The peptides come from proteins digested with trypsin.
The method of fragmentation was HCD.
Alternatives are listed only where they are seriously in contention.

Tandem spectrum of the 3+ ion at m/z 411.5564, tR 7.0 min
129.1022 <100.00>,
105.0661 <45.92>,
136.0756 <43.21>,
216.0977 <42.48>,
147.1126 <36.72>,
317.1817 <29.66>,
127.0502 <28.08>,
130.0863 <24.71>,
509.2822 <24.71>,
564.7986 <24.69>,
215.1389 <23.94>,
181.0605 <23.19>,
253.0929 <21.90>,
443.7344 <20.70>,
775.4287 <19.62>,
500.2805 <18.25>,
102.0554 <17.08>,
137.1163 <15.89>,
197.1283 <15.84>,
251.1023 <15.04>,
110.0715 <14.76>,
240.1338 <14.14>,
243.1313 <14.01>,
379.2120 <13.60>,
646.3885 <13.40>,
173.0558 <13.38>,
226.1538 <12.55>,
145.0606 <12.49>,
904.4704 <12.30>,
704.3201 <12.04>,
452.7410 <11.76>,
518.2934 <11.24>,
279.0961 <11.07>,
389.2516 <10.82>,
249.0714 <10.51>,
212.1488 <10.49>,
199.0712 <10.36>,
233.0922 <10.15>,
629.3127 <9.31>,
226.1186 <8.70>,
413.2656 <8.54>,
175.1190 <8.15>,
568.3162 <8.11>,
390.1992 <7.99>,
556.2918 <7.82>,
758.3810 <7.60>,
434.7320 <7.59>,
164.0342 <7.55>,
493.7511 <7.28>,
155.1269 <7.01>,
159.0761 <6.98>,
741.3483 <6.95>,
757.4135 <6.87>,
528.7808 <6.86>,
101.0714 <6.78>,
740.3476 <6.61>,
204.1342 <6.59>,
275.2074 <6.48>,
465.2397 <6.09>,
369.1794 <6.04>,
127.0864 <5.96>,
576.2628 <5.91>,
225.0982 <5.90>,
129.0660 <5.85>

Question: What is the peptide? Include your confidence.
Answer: SQLEEKENKK (prob. 99%)

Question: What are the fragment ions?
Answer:
y1 147.1126
y2 275.2074
y3 389.2516
y4 518.2934
y5 646.3885
y6 775.4287
y7 904.4704
y7++ 452.7410
y8++ 509.2822
b2 216.0977
y1-H2O 129.1022
y1-NH3 130.0863
y4-H2O 500.2805
y6-H2O 757.4135
y6-H2O++ 379.2120
y7-H2O++ 443.7344
y9-NH3++ 564.7986
b2-NH3 199.0712
Imm-Q 101.0714
Imm-E 102.0554